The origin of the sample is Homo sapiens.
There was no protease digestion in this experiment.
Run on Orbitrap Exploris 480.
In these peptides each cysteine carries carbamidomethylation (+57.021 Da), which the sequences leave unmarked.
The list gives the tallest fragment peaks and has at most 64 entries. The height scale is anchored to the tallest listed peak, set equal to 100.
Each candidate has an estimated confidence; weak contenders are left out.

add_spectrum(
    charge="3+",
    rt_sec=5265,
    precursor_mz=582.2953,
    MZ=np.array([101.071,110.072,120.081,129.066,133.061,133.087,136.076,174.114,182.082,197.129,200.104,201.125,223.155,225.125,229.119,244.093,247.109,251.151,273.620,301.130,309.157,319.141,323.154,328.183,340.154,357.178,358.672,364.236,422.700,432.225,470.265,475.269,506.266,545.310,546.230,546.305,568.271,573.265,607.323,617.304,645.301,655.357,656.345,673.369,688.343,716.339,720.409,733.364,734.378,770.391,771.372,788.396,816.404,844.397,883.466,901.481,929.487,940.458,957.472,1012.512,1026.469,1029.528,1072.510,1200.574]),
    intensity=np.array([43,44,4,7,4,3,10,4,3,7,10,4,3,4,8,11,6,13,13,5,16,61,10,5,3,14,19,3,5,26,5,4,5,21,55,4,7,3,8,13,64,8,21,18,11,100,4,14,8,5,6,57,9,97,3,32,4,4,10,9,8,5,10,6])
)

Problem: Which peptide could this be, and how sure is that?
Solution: [Gln->pyro-Glu]-QYDRVAQLDQLLHY
Reliability: 0.99

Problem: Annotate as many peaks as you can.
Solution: y1 at 182.082, y2 at 319.141, y3 at 432.225, y4 at 545.310, y5 at 673.369, y6 at 788.396, y7 at 901.481, b4 at 546.230, b4^2 at 273.620, b5 at 645.301, b5^2 at 323.154, b6 at 716.339, b6^2 at 358.672, b7 at 844.397, b7^2 at 422.700, b9 at 1072.510, b10 at 1200.574, y2-18 at 301.130, y5-17 at 656.345, y6-18 at 770.391, y6-17 at 771.372, y7-18 at 883.466, y8-17 at 1012.512, y8-18^2 at 506.266, b8-17 at 940.458, a2 at 247.109, a5 at 617.304, a6 at 688.343, a7 at 816.404, internal AQ at 200.104, internal LD-28 at 201.125, internal LH-28 at 223.155, internal LD at 229.119, internal DQ at 244.093, internal LH at 251.151, internal QLD at 357.178, internal LLH at 364.236, internal LDQL at 470.265, immonium Q at 101.071, immonium H at 110.072, immonium Y at 136.076

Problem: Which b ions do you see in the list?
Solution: b4, b5, b6, b7, b9 and b10.

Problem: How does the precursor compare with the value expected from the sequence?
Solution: Expected m/z 582.2933; deviation +3.5 ppm.